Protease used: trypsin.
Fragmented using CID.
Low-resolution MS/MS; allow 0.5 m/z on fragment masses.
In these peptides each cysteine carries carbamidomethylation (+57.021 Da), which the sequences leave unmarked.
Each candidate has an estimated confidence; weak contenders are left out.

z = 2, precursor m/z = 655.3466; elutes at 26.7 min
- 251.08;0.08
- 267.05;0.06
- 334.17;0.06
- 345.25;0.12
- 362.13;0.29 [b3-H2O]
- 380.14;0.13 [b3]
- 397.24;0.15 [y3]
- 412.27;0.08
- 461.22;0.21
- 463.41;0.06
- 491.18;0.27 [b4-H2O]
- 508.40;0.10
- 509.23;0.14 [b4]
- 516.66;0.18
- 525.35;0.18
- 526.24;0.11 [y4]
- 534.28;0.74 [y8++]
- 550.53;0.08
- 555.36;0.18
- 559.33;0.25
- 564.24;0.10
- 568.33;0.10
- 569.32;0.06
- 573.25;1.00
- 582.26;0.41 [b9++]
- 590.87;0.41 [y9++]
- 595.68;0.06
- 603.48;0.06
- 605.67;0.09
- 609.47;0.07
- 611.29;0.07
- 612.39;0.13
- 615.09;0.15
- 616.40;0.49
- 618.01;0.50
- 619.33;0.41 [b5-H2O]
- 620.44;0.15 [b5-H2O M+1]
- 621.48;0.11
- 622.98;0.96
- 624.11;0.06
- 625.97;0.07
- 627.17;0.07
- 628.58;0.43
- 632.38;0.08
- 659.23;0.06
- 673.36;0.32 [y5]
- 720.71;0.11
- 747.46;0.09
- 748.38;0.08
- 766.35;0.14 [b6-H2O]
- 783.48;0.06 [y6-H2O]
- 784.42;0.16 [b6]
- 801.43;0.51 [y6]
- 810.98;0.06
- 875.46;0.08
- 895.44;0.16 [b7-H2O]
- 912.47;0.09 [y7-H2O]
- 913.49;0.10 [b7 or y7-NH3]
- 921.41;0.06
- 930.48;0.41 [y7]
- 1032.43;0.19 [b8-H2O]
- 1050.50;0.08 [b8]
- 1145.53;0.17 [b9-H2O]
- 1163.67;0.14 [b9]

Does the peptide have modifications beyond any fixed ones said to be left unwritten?
No, none.

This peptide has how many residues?
The peptide is 10 residues long.

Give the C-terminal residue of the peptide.
K = lysine.

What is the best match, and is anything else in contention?
ELHEKFEHLK (99%)

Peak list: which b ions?
b3, b4, b6, b8 and b9.